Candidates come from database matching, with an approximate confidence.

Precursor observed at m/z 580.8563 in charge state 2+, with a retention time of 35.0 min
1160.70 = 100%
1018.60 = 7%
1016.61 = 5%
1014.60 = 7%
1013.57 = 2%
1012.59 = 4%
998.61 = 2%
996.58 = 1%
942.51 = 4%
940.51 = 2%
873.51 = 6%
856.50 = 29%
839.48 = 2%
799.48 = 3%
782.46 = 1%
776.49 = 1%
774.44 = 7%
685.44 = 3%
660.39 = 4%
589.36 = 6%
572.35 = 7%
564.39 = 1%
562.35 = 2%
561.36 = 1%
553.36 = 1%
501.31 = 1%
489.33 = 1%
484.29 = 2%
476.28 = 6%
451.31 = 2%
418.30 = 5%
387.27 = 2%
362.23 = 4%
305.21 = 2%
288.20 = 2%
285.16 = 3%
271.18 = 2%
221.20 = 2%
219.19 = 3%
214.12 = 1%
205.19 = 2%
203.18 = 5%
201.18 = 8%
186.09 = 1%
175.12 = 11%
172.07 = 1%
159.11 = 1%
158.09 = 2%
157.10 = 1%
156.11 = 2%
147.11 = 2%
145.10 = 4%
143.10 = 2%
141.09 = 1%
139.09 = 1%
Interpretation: (+304.21)-GNLANVIR
Certainty: confident, 99%
Chemical formula: C43[13C]7H89N16[15N]O14
Cleavages seen: 7 of 7
Measured neutral mass: 1159.698 Da
Matched peaks: 175.12 -> y1 | 288.20 -> y2 | 387.27 -> y3 | 501.31 -> y4 | 572.35 -> y5 | 685.44 -> y6 | 799.48 -> y7 | 362.23 -> b1 | 476.28 -> b2 | 589.36 -> b3 | 660.39 -> b4 | 774.44 -> b5 | 873.51 -> b6 | 158.09 -> y1-17 | 271.18 -> y2-17 | 484.29 -> y4-17 | 782.46 -> y7-17 | 561.36 -> a3 | 1160.70 -> precursor | 285.16 -> int ANV | 305.21 -> whole tag

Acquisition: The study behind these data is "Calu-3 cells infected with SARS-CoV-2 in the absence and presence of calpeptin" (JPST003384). The specimen is from Homo sapiens. The study examines how the proteome of the human lung adenocarcinoma cell line Calu-3 changes on SARS-CoV-2 infection. Infection was done with and without calpeptin, a cysteine protease inhibitor that acts on the viral protease Mpro and on host cathepsin L and calpain. Each sample was fractionated, apparently by cation exchange, and the fractions were analysed by LC-MS/MS. Cell lysate proteins digested and fractionated (apparently cation exchange, CEX fractions); 85 min LC gradient on a TripleTOF 5600. Sample details: strain: Calu-3; material: cells. Digested with trypsin. Tandem mass spectra were obtained on TripleTOF 5600.